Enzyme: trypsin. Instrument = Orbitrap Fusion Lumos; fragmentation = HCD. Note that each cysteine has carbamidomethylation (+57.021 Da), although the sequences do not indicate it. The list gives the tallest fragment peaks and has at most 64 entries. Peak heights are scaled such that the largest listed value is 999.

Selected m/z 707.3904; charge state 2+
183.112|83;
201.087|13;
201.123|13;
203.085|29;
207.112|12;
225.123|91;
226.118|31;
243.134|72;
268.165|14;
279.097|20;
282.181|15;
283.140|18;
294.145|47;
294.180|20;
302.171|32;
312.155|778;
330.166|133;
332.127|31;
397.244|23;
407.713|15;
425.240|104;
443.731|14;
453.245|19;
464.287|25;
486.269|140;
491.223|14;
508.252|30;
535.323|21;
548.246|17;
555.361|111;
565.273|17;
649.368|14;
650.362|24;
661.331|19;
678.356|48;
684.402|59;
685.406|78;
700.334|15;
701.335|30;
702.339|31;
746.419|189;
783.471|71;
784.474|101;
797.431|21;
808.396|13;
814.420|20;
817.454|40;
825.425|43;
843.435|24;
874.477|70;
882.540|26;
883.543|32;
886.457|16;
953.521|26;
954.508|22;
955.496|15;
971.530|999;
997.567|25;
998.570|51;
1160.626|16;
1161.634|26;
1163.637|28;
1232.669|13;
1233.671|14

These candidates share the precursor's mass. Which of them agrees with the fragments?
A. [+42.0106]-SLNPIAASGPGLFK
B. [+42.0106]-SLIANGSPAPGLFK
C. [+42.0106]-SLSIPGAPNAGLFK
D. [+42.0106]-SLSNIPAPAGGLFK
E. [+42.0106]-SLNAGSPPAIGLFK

C, [+42.0106]-SLSIPGAPNAGLFK. b and y ion matches: 3 for A, 3 for B, 11 for C, 4 for D and 3 for E.

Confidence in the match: confident
Assignments:
183.112 int LS-H2O
201.123 int LS
225.123 b2-H2O
226.118 int PGA
243.134 b2
268.165 int IPG
283.140 int APN
294.180 y2
302.171 a3
312.155 b3-H2O
330.166 b3
425.240 b4-H2O
453.245 int PNAGL
464.287 y4
486.269 y10^2+
508.252 int PGAPNA
535.323 y5
649.368 y6
746.419 y7
817.454 y8
874.477 y9
954.508 y10-NH3
971.530 y10